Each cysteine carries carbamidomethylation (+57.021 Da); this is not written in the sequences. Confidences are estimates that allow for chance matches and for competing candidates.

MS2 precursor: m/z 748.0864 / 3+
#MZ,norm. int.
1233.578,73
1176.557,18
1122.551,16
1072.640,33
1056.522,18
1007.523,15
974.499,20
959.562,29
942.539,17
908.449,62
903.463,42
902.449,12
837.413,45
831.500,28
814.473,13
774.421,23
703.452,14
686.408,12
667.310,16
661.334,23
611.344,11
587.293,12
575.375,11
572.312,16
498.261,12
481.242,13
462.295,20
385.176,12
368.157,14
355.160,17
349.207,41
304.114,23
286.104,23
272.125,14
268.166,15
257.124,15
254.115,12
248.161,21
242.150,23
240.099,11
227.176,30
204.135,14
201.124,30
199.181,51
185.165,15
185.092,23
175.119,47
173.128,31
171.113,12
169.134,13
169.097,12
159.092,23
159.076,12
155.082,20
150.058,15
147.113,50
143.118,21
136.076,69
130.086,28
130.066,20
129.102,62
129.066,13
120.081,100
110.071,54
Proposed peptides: {"LLSDTVASDPGILQQQLLTTK with an M+1 precursor": "99%"}
Chemical formula: C98H169N25O34; Calculated monoisotopic mass: 2240.2264 Da; Share of listed intensity explained: 33%; Bonds covered: 11 of 20; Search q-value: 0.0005; Source protein: Actin cross-linking family 7 (MACF1, A0A5F9DUI0); Species: Oryctolagus cuniculus
Identified fragments:
ion	m/z
y1	147.11
y2	248.16
y3	349.21
y4	462.30
y5	575.38
y7	831.50
y8	959.56
y9	1072.64
b2	227.18
b9	902.45
b11	1056.52
y1-18	129.10
y1-17	130.09
y6-17	686.41
y7-17	814.47
b6-18	611.34
a2	199.18
int PGI	268.17
int SDT-18	286.10
int SDT	304.11

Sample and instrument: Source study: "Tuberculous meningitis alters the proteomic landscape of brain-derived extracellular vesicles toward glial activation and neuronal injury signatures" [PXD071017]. Derived from Oryctolagus cuniculus. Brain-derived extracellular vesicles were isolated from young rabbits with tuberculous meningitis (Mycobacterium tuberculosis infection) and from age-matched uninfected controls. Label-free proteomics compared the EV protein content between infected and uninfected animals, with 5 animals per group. Brain tissue EVs isolated by differential centrifugation and size exclusion chromatography; SDS solubilization, trypsin/LysC digestion, C18 desalting; nanoLC-MS/MS on Orbitrap Exploris 240, 110 min gradient, label-free. Conditions of this sample: material: brain-derived extracellular vesicles. Digestion protease: trypsin. Source instrument: Orbitrap Exploris 240.